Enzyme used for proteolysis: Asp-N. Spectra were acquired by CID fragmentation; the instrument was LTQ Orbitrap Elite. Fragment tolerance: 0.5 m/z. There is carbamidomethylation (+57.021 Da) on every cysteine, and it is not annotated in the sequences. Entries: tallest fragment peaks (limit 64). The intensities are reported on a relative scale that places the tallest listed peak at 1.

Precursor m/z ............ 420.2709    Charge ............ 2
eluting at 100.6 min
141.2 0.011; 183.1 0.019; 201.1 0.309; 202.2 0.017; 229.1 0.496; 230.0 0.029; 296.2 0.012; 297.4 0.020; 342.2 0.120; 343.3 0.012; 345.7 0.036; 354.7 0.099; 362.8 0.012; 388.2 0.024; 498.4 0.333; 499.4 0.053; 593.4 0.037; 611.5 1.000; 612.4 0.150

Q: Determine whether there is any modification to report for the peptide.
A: No modifications to list.

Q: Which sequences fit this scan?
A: DLIRIPL
Probability: 90%
Close rivals: DLLRPLL, probability 10%
The fragments do not clearly separate these candidates.

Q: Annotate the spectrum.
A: 498.4 (y4) | 611.5 (y5) | 354.7 (b6²⁺) | 345.7 (b6-H2O²⁺) | 201.1 (a2) | 229.1 (b2 or y2) | 342.2 (b3 or y3) | 499.4 (y4 M+1) | 612.4 (y5 M+1)

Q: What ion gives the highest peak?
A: The ion y5 accounts for m/z 611.5: the last 5 residues (IRIPL), charge 1+.